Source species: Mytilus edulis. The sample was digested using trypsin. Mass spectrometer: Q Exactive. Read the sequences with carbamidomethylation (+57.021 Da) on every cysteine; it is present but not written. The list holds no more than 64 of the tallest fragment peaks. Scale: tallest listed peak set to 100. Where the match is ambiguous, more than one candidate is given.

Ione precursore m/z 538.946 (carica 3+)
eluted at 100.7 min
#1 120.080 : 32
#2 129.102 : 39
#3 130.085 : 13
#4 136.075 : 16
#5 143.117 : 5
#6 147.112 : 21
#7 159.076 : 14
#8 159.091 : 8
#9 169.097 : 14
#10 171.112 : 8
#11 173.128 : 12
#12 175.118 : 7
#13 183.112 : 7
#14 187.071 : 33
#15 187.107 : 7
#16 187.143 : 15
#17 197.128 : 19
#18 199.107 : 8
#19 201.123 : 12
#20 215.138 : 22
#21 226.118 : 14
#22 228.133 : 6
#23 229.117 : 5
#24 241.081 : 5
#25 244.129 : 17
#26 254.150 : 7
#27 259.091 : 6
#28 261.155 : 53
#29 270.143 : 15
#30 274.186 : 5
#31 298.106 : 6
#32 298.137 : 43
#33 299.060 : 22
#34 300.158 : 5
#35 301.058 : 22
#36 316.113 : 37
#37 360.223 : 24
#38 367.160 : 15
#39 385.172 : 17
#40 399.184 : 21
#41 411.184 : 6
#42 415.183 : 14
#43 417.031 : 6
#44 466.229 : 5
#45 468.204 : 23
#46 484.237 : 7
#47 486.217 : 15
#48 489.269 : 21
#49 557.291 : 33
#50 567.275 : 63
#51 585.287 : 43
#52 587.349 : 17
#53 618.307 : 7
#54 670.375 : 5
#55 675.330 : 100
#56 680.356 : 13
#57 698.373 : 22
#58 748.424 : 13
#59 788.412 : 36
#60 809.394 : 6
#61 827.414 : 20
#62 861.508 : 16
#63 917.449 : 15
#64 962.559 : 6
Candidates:
1. TPAESVIELGEEVNK | high
PTMs: none; Molecular formula: C69H115N17O27; Backbone bonds with an ion: 13 of 14; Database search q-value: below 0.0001; From protein: Methenyltetrahydrofolate synthase domain-containing protein (MEDL_30568, A0A8S3SCC6); Observed mass: 1613.816 Da
Marked peaks:
y1-H2O	129.102
y1-NH3	130.085
y1	147.112
int GE-CO	159.076
int PA	169.097
a2	171.112
int GE	187.071
int SV	187.107
b2	199.107
int EV-CO	201.123
int EV	229.117
int EE-H2O	241.081
y2-NH3	244.129
int EE	259.091
y2	261.155
b3	270.143
int PAE	298.137
int GEE	316.113
y3	360.223
int PAES	385.172
b4	399.184
int GEEV	415.183
b5-H2O	468.204
int PAESV	484.237
b5	486.217
y4	489.269
a6	557.291
b6-H2O	567.275
b6	585.287
y5	618.307
a7	670.375
y6	675.330
b7-H2O	680.356
b7	698.373
y7	788.412
b8-H2O	809.394
b8	827.414
y8	917.449